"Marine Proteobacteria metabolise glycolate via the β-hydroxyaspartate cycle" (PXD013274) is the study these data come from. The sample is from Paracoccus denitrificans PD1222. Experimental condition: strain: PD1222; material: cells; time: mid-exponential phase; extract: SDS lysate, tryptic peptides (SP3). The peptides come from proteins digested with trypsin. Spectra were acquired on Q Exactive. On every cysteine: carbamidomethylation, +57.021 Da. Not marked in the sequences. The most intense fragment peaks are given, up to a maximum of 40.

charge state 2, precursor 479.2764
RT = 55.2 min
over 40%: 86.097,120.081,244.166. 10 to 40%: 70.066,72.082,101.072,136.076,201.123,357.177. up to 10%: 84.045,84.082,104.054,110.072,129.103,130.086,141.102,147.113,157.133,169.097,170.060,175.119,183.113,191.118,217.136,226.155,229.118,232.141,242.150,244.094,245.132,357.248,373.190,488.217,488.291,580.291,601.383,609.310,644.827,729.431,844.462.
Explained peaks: y1 +K = 147.113; y2 +P = 244.166; y3 +I = 357.248; y4 +M = 488.291; y6 +QI = 729.431; y7 +D = 844.462; b2 +LD = 229.118; b3 +Q = 357.177; y1-H2O = 129.103; y1-NH3 = 130.086; y2-H2O = 226.155; a2 = 201.123; internal IM-CO = 217.136; internal QI = 242.150; internal DQ = 244.094; internal IM = 245.132; internal QIM = 373.190; internal DQIM = 488.217; immonium P = 70.066; immonium Q-NH3 = 84.045; immonium K-NH3 = 84.082; immonium L/I = 86.097; immonium Q = 101.072; immonium M = 104.054
Matches: {"LDQIMIPK": "99%"}
Bond coverage: 7 of 7
Protein: Citrate (Pro-3S)-lyase (Pden_0799, A1B067)
Location: 123-130
Species: Paracoccus denitrificans
Neutral mass: 956.538 Da
Residues whose order the peaks leave open: none